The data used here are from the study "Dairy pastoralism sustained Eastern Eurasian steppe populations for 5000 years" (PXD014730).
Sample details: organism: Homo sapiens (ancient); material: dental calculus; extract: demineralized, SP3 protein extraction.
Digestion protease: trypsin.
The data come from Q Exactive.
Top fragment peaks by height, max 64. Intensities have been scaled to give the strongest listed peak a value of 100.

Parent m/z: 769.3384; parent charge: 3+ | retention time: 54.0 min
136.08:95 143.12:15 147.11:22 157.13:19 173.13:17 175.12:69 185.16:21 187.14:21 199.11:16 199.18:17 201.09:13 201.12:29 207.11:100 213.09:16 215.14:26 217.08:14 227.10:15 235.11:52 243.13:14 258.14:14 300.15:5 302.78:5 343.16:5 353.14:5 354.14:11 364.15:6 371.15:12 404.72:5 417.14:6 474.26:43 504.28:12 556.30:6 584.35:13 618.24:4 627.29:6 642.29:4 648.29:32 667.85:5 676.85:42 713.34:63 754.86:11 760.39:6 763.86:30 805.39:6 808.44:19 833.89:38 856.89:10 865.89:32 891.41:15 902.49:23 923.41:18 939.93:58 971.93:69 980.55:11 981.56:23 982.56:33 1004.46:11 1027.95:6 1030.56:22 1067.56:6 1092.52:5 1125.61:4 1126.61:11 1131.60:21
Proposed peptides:
- AYEPDGM[+15.9949]TPEEFDTFGATRR | strong
Formula: C99H144N26O36S | Precursor error: -1.0 ppm | Cleavages seen: 8 of 19 | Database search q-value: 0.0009
Ions assigned:
175.12 → y1
808.44 → y7
404.72 → y7++
713.34 → y12++
763.86 → y13++
865.89 → y15++
923.41 → y16++
971.93 → y17++
648.29 → y17+++
235.11 → b2
364.15 → b3
754.86 → y13-H2O++
833.89 → y15-CH4SO++
856.89 → y15-H2O++
891.41 → y16-CH4SO++
939.93 → y17-CH4SO++
1027.95 → y18-NH3++
207.11 → a2
199.11 → int(TP)
213.09 → int(PD)
217.08 → int(DT)
227.10 → int(EP)
417.14 → int(PDGM[+15.9949])
618.24 → int(PEEFD)
136.08 → imm. Y